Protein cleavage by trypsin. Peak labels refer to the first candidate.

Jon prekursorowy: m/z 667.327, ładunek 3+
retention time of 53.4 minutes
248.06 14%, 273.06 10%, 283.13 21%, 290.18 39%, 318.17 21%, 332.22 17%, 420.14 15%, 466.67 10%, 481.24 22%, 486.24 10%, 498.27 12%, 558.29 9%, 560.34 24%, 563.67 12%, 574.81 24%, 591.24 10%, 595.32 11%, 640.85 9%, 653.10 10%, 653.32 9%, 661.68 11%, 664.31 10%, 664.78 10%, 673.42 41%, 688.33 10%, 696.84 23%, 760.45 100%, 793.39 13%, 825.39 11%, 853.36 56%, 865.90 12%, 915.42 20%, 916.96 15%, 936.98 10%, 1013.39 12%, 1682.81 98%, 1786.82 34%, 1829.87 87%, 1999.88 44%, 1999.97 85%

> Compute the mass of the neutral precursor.
1998.959 Da; that is (m/z − 1.00728) times 3.

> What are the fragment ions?
  332.22 y3
  560.34 y5
  673.42 y6
  760.45 y7
  1682.81 y14
  1829.87 y15
  915.42 y15++
  318.17 b2
  481.24 b3
  853.36 b6
  1013.39 b7
  290.18 a2
  1999.97 precursor

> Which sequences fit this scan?
* (+57.02)-IFYQEDC(+57.02)NLSLLDGKK (90%)

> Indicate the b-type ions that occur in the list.
b2, b3, b6 and b7.

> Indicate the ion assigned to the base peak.
The ion y7 accounts for m/z 760.45: the last 7 residues (SLLDGKK), charge 1+.

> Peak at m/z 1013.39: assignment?
It is b7 at m/z 1013.39: the first 7 residues (IFYQEDC), charge 1+.